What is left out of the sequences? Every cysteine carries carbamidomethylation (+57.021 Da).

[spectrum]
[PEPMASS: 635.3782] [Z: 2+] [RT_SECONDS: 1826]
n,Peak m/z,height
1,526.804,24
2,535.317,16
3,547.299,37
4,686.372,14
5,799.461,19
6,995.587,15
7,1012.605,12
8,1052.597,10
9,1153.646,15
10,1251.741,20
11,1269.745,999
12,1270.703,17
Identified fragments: [(526.804, "y(9)-NH3++"), (535.317, "y(9)++"), (547.299, "y(4)+"), (686.372, "y(5)-NH3+"), (799.461, "y(6)-NH3+"), (995.587, "y(8)-NH3+"), (1012.605, "y(8)+"), (1052.597, "y(9)-NH3+"), (1153.646, "y(10)-NH3+"), (1269.745, "prec+")]
Likeliest peptide: VTGPVLRPFQR (prob. 0.90)
Chemical formula: C58H96N18O14
Backbone bonds with an ion: 3 of 10
Species: Caulobacter vibrioides
Precursor neutral mass: 1268.742 Da

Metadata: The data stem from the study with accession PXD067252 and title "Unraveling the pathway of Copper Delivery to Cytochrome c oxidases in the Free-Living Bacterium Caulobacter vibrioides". organism=Caulobacter vibrioides NA1000. Sample conditions: strain: NA1000; material: whole cells. Enzyme: trypsin. The instrument used was timsTOF Pro.